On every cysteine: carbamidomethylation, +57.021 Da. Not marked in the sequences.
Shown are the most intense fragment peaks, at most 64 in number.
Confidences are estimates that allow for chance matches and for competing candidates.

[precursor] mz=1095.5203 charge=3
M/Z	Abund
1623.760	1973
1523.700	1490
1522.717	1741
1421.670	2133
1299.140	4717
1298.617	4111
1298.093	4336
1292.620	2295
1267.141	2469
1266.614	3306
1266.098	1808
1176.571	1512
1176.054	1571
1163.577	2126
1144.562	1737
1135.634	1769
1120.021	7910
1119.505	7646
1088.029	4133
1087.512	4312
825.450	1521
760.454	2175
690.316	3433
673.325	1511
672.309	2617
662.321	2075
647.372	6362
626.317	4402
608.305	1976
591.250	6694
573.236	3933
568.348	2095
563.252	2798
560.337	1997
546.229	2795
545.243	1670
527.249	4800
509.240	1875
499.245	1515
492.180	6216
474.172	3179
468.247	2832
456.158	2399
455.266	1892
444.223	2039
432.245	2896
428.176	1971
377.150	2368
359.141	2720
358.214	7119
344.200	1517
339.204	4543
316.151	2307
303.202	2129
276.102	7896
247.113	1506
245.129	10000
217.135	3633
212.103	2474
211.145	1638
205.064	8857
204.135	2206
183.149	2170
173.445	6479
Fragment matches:
- y2 +GK, 204.135
- y3 +V, 303.202
- y4 +E, 432.245
- y5 +K, 560.337
- y6 +S, 647.372
- y7 +I, 760.454
- y10 +CNE, 1163.577
- y11 +E, 1292.620
- y12 +E, 1421.670
- y13 +T, 1522.717
- y14 +T, 1623.760
- y19²⁺, 1119.505
- y20²⁺ +L, 1176.054
- b2 +M[+15.9949]G, 205.064
- b3 +A, 276.102
- b4 +T, 377.150
- b5 +D, 492.180
- b6 +V, 591.250
- b7 +V, 690.316
- b11, 1144.562
- b3-CH4SO, 212.103
- b4-H2O, 359.141
- b5-CH4SO, 428.176
- b5-H2O, 474.172
- b6-CH4SO, 527.249
- b6-H2O, 573.236
- b7-CH4SO, 626.317
- b7-H2O, 672.309
- a6, 563.252
- a7, 662.321
- int LP-CO, 183.149
- int LP, 211.145
- int PF-CO, 217.135
- int PF, 245.129
- int TDV, 316.151
- int PIQ, 339.204
- int VPF, 344.200
- int PFL, 358.214
- int PFLP, 455.266
- int PIQE, 468.247
- int PFLPI, 568.348
Assignment: M[+15.9949]GATDVVPFLPIQEM[+15.9949]TTEECNEISKEVGK (99%)
Mods: oxidation on M1 and oxidation on M15 | Monoisotopic mass: 3283.5298 Da | Precursor mass error: +2.8 ppm | Matched intensity: 68% | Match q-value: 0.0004 | Protein match: glutamate formimidoyltransferase (ftcD, D5RBK0) | Protein positions: 85-113 | Observed mass: 3283.539 Da

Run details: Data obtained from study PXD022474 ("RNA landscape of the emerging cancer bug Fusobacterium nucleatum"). Taxon: Fusobacterium nucleatum subsp. nucleatum ATCC 23726. The sample: strain: ATCC 23726. Digest: trypsin. Precursors were fragmented using HCD; instrument: Orbitrap Fusion.